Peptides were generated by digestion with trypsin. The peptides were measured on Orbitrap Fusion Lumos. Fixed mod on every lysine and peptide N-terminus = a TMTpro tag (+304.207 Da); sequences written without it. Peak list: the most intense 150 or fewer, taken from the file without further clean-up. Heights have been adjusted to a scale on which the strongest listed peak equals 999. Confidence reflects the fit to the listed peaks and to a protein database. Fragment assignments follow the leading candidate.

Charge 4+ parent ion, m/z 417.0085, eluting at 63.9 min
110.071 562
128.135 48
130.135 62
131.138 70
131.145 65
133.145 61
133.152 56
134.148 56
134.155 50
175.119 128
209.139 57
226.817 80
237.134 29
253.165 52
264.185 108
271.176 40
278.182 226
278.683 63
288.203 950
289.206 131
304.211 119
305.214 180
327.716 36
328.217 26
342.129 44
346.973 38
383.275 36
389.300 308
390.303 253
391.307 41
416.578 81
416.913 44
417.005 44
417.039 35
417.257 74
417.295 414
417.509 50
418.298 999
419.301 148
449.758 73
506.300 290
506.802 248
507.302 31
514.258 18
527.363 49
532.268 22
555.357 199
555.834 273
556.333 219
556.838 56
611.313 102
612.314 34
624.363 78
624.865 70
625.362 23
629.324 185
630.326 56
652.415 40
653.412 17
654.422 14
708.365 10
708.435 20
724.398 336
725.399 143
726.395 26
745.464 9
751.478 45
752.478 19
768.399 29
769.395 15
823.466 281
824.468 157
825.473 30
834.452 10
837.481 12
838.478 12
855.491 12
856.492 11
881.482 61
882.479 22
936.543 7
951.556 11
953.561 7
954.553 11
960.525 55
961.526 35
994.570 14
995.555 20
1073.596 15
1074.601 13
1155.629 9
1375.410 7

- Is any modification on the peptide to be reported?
  No, none to report.

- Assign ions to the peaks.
  175.119 = y1 | 288.203 = y2 | 532.268 = y4 | 629.324 = y5 | 449.758 = y7++ | 506.300 = y8++ | 555.834 = y9++ | 624.363 = y10++ | 555.357 = b2 | 278.182 = b2++ | 327.716 = b3++ | 271.176 = y2-NH3 | 514.258 = y4-H2O | 611.313 = y5-H2O | 768.399 = y6-NH3 | 881.482 = y7-NH3 | 994.570 = y8-NH3 | 527.363 = a2 | 417.005 = precursor++++ | 209.139 = HV-CO internal | 237.134 = HV internal | 342.129 = PED internal | 383.275 = LLR internal | 110.071 = H immonium | 305.214 = whole tag | 128.135 = reporter ion | 130.135 = reporter ion | 131.138 = reporter ion | 131.145 = reporter ion | 133.145 = reporter ion | 133.152 = reporter ion | 134.148 = reporter ion | 134.155 = reporter ion | 278.683 = b2++ iso1 | 289.206 = y2 iso1 | 328.217 = b3++ iso1 | 417.257 = precursor++++ iso1 | 417.509 = precursor++++ iso2 | 506.802 = y8++ iso1 | 507.302 = y8++ iso2 | 556.333 = y9++ iso1 | 556.838 = y9++ iso2 | 612.314 = y5-H2O iso1 | 624.865 = y10++ iso1 | 625.362 = y10++ iso2 | 630.326 = y5 iso1 | 882.479 = y7-NH3 iso1

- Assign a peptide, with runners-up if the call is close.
  LHVLLRPEDLR
Estimated probability: 99%